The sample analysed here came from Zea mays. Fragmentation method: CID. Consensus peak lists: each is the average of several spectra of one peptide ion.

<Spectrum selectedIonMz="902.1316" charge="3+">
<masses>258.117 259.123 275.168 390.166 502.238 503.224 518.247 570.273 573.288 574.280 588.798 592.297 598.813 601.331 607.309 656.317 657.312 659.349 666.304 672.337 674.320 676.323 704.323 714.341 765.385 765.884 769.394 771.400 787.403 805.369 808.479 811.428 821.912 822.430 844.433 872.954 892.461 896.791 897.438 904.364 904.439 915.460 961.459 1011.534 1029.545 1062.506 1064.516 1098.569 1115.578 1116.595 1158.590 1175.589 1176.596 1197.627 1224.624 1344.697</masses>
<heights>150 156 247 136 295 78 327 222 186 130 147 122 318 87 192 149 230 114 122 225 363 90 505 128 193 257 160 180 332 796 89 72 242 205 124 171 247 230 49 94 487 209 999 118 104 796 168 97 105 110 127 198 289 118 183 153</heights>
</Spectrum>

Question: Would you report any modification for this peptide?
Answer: No modification to report.

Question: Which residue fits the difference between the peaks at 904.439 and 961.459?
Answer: They sit 57.020 apart, and that matches glycine (G) (residue mass 57.021).

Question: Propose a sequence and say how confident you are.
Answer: {"WAMLATLGALSVEWLTGVTWQDAGK": "99%"}

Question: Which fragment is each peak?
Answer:
y3 275.17
y5 518.25
y6 704.32
y7 805.37
y8 904.44
y9 961.46
y10 1062.51
y11 1175.59
y22++ 1158.59
b2 258.12
b4 502.24
b6 674.32
b7 787.40
b8 844.43
b9 915.46
b11 1115.58
y12-H2O++ 672.34
b6-H2O 656.32
b7-H2O 769.39
b9-H2O 897.44
b11 isotope 1116.60

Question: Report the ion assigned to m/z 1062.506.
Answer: The peak at m/z 1062.506 is y10: the last 10 residues (TGVTWQDAGK), charge 1+.

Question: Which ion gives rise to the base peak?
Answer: The signal at m/z 961.459 is annotated y9: the last 9 residues (GVTWQDAGK), charge 1+.

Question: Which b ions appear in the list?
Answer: b2, b4, b6, b7, b8, b9 and b11.

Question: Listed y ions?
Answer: y3, y5, y6, y7, y8, y9, y10, y11 and y22.